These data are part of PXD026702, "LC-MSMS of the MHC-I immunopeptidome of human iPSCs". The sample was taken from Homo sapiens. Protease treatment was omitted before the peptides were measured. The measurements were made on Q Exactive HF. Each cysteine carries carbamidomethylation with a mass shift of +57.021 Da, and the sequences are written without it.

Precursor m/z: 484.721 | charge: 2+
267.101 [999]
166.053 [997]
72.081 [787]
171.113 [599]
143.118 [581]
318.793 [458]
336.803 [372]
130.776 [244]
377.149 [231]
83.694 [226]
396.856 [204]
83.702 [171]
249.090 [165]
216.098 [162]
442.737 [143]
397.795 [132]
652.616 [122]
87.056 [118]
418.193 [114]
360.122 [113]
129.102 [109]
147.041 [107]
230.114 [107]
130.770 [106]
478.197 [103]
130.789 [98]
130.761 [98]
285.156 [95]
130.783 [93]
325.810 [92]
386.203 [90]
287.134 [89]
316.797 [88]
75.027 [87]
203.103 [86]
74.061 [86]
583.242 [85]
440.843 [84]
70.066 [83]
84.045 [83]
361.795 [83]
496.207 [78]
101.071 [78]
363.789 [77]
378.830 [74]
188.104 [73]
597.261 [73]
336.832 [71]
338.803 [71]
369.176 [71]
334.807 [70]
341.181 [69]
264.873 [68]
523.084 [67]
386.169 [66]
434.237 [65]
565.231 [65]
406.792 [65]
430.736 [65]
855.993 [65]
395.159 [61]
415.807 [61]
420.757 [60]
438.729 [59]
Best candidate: VANTSTQTM[+15.9949] (99%)
Mods: oxidation on M9 | Monoisotopic mass: 967.4281 Da | Bonds covered: 7 of 8 | Protein's organism: Homo sapiens | Residues the ladder does not order: V1-A2
Assigned peaks:
ion	m/z
imm(V)	72.081
imm(T)	74.061
imm(Q-NH3)	84.045
imm(N)	87.056
imm(Q)	101.071
a2	143.118
y1	166.053
b2	171.113
int(NT-CO)	188.104
y2-CH4SO	203.103
int(NT)	216.098
int(TQ)	230.114
y2-H2O	249.090
y2	267.101
b3	285.156
int(ANT)	287.134
b4-NH3	369.176
y3-H2O	377.149
b4	386.203
y3	395.159
int(TSTQ)	418.193
y4-H2O	478.197
y4	496.207
y5-H2O	565.231
y5	583.242